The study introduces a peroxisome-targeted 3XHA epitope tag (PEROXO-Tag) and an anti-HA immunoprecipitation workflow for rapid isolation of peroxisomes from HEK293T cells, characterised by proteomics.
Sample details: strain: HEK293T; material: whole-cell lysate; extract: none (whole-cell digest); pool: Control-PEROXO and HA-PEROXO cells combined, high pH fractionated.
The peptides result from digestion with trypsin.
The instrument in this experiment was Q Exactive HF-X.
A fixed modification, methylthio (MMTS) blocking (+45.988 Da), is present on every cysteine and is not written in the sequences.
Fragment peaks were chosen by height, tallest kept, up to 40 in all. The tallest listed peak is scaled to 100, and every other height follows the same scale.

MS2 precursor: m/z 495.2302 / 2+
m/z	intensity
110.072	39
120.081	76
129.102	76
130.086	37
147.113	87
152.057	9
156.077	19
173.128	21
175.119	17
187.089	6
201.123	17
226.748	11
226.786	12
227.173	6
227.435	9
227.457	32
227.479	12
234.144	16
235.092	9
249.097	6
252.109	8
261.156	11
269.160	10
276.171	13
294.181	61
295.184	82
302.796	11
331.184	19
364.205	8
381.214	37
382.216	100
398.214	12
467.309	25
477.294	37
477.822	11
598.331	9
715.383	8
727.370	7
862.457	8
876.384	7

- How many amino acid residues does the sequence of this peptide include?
  8 residues in total.

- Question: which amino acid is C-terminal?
  K (lysine).

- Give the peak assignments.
    147.113 y(1) +K
  261.156 y(2) +N
  398.214 y(3) +H
  598.331 y(5) +TV
  727.370 y(6) +E
  129.102 y(1)-H2O
  130.086 y(1)-NH3
  235.092 a(2)
  110.072 immonium H

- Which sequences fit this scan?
  LCETVHNK 99%

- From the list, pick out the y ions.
  y1, y2, y3, y5 and y6.

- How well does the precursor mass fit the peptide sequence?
  Calculation gives m/z 495.2308, hence an error of -1.2 ppm.

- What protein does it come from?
  Wings apart-like protein homolog (WAPL, Q7Z5K2), residues 775 to 782.